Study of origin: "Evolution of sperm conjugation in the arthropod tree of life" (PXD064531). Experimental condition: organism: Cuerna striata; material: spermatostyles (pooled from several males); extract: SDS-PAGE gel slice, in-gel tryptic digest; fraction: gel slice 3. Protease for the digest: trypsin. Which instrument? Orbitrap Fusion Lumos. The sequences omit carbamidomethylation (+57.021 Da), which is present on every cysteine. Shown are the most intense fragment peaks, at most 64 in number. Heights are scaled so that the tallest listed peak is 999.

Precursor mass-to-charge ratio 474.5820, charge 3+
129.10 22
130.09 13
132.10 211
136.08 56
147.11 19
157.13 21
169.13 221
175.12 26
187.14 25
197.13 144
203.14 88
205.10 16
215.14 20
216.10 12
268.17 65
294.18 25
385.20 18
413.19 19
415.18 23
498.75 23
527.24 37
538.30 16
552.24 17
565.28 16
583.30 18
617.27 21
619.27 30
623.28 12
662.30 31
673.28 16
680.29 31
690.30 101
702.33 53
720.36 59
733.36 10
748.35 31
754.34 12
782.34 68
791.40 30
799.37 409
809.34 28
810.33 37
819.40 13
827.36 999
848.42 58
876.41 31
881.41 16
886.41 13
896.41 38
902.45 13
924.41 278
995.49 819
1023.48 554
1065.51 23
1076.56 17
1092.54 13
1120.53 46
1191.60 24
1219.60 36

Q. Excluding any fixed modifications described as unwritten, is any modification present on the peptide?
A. Negative.

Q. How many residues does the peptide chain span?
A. 13 amino acid residues.

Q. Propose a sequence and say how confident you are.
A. FGAHNYHPVPVAL (prob. 99%)

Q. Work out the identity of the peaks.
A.
132.10: y1+
136.08: imm. Y
169.13: int PV-CO
197.13: int PV
203.14: y2+
205.10: b2+
268.17: int PVA
294.18: int PVP
385.20: a4+
413.19: b4+
527.24: b5+
552.24: int HNYH
662.30: a6+
690.30: b6+
799.37: a7+
809.34: b7-H2O+
810.33: b7-NH3+
827.36: b7+
924.41: b8+
995.49: a9+
1023.48: b9+
1092.54: a10+
1120.53: b10+
1191.60: a11+
1219.60: b11+

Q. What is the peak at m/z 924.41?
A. Ion: b8+. m/z: 924.41. Corresponds to the first 8 residues (FGAHNYHP), charge 1+.